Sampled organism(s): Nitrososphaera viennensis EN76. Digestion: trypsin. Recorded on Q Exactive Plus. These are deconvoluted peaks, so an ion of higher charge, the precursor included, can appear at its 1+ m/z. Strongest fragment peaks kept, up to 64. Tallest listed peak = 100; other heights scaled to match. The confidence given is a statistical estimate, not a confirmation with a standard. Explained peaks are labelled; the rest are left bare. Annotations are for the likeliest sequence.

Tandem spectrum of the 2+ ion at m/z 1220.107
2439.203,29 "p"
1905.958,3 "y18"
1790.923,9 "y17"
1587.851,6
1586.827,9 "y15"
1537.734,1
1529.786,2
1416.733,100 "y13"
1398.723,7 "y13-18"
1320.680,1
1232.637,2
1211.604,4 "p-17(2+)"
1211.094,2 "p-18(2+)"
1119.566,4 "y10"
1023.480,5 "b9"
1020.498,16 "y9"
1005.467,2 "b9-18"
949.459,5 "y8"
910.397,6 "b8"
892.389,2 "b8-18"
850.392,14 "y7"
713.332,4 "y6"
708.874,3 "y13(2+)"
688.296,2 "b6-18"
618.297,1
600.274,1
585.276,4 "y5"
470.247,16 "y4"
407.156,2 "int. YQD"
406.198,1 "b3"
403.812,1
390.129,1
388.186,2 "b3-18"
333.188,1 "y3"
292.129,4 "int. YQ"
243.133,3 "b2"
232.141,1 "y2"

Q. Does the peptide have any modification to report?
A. No reportable modification.

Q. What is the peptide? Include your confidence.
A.
  ELYQDGFGIPSLVAVHQDHTGR | 99%

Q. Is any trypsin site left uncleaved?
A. No, none.

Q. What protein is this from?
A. Ketol-acid reductoisomerase (NADP(+)) (ilvC, A0A060HPS6), residues 140 to 161.